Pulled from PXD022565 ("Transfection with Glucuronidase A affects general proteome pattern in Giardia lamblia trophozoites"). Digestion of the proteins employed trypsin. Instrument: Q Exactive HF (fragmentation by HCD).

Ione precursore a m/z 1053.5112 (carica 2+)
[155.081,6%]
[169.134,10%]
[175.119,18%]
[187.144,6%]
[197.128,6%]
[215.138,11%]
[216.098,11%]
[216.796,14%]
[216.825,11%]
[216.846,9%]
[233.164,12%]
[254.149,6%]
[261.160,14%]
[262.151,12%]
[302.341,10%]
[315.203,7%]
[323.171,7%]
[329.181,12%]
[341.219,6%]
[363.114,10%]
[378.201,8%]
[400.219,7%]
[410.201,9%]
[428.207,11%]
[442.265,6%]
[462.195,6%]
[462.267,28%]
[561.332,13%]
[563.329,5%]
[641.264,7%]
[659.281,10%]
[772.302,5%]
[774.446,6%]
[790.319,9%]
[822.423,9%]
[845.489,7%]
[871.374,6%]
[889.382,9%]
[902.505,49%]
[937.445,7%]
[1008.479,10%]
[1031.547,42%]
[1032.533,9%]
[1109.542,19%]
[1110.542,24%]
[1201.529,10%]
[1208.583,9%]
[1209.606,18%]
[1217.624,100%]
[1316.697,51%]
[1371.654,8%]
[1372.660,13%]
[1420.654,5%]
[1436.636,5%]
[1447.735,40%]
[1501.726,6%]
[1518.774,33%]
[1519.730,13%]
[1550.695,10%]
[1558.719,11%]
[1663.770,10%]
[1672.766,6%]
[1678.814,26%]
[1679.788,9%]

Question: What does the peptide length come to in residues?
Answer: 20 residues.

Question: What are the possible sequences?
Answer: SSGPVC[+57.0215]AMVWEGANVVSISR - firm

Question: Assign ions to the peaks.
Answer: y11 at 1217.624 | y12 at 1316.697 | y9 at 902.505 | y10 at 1031.547 | y13 at 1447.735 | y14 at 1518.774 | y4 at 462.267 | y15 at 1678.814 | y1 at 175.119 | y5 at 561.332 | y2 at 262.151 | internal-PV-CO at 169.134 | internal-C[+57.0215]AM at 363.114 | b7 at 659.281 | b8 at 790.319 | b5-H2O at 410.201 | b9 at 889.382 | b7-H2O at 641.264 | internal-NVVS at 400.219 | y8 at 845.489 | y7 at 774.446 | internal-GPV at 254.149 | internal-PV at 197.128 | b9-H2O at 871.374 | internal-GP at 155.081 | b8-H2O at 772.302

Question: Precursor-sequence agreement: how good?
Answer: Taking 1053.5090 as the calculated m/z, the error equals +2.1 ppm.

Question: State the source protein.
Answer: nucleoside-diphosphate kinase (QR46_3712, A0A132NRF6), residues 68 to 87.